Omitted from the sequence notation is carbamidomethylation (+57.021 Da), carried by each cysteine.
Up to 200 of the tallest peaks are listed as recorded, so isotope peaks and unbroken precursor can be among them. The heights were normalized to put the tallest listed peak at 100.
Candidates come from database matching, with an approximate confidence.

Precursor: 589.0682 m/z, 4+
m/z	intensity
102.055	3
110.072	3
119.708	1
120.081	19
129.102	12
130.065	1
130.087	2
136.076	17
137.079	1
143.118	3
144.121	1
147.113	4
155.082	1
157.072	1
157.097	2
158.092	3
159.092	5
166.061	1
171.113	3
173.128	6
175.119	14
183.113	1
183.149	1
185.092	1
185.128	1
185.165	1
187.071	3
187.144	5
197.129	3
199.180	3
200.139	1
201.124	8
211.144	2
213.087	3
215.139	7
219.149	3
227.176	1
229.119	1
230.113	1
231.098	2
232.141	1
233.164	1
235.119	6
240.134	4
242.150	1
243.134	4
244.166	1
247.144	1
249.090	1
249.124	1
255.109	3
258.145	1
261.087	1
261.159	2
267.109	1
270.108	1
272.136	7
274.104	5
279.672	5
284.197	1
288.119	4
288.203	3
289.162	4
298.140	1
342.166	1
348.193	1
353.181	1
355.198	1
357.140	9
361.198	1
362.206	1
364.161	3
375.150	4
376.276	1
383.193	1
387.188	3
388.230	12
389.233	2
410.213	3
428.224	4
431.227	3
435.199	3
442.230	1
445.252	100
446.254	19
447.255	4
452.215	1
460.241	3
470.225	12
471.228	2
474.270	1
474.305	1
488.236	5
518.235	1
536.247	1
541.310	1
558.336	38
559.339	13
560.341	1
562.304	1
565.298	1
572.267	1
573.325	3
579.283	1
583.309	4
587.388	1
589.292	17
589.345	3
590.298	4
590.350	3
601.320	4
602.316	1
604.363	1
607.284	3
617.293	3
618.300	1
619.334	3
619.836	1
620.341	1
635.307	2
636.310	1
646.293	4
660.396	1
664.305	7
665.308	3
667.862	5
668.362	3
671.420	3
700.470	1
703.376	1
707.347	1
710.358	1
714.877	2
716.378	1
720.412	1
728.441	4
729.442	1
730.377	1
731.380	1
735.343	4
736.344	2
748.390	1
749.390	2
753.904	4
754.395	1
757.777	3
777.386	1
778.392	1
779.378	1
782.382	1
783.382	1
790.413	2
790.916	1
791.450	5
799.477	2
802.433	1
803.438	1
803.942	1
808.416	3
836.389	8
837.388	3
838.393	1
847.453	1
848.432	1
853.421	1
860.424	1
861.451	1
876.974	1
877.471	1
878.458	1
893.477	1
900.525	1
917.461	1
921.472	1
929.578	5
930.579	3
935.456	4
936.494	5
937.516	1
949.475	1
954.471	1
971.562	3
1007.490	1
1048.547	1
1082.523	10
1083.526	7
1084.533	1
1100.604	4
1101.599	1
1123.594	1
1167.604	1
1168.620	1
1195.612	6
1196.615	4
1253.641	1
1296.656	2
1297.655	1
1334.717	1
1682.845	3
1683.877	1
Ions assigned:
y1 +R: 175.119
y2 +N: 289.162
y3 +V: 388.230
y4 +G: 445.252
y5 +I: 558.336
y5^2+: 279.672
y6 +I: 671.420
y7 +G: 728.441
y8 +A: 799.477
y9 +T: 900.525
y10 +A: 971.562
y11 +E: 1100.604
y12^2+ +H: 619.334
y13 +P: 1334.717
y13^2+: 667.862
y14^2+ +A: 703.376
y15^2+ +T: 753.904
y17^2+ +FV: 876.974
b2 +IS: 201.124
b3 +G: 258.145
b4 +E: 387.188
b5 +T: 488.236
b6 +I: 601.320
b7 +F: 748.390
b8 +V: 847.453
b12: 1253.641
b17: 1682.845
y1-NH3: 158.092
y2-NH3: 272.136
y4-NH3: 428.224
y5-NH3: 541.310
b2-H2O: 183.113
b3-H2O: 240.134
b5-H2O: 470.225
b6-H2O: 583.309
b7-H2O: 730.377
a2: 173.128
a5: 460.241
a6: 573.325
internal GV-CO: 129.102
internal GI-CO: 143.118
internal GV: 157.097
internal GI: 171.113
internal GE: 187.071
internal TI-CO: 187.144
internal TI-H2O: 197.129
internal II-CO: 199.180
internal ET-H2O: 213.087
internal TI: 215.139
internal FV-CO: 219.149
internal II: 227.176
internal TAG: 230.113
internal ET: 231.098
internal IF-CO: 233.164
internal PH: 235.119
internal AGI: 242.150
internal FV: 247.144
internal IF: 261.159
internal HE: 267.109
internal GET-H2O: 270.108
internal SGE: 274.104
internal GII: 284.197
internal GET: 288.119
internal FVT: 348.193
internal TIF: 362.206
internal PHE: 364.161
internal SGET: 375.150
internal APHE: 435.199
internal PHEAT: 536.247
internal PHEATA: 607.284
immonium E: 102.055
immonium H: 110.072
immonium F: 120.081
internal GI-CO isotope: 144.121
y3 isotope: 389.233
y4 isotope: 446.254
y4 2nd isotope: 447.255
b5-H2O isotope: 471.228
y5 isotope: 559.339
y5 2nd isotope: 560.341
y12^2+ isotope: 619.836
y12^2+ 2nd isotope: 620.341
y13^2+ isotope: 668.362
y7 isotope: 729.442
b7-H2O isotope: 731.380
y17^2+ isotope: 877.471
y11 isotope: 1101.599
ID: ISGETIFVTAPHEATAGIIGVNR, probability 0.99
Monoisotopic mass: 2352.2438 Da
Error: -0.0 ppm
Intensity explained: 64%
Bond coverage: 21 of 22
From protein: Clathrin heavy chain 1 (CLTC, Q00610)
Protein positions: 298-320
Organism: Homo sapiens
Neutral mass: 2352.244 Da
Order not fixed by the main ion series: I1-S2

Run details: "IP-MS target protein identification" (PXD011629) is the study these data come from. Recorded for this sample: material: SDS-PAGE gel band of immunoprecipitate; treatment: immunoprecipitation with monoclonal antibody; extract: antibody pull-down, in-gel digest. Digestion enzyme: trypsin. These are HCD spectra.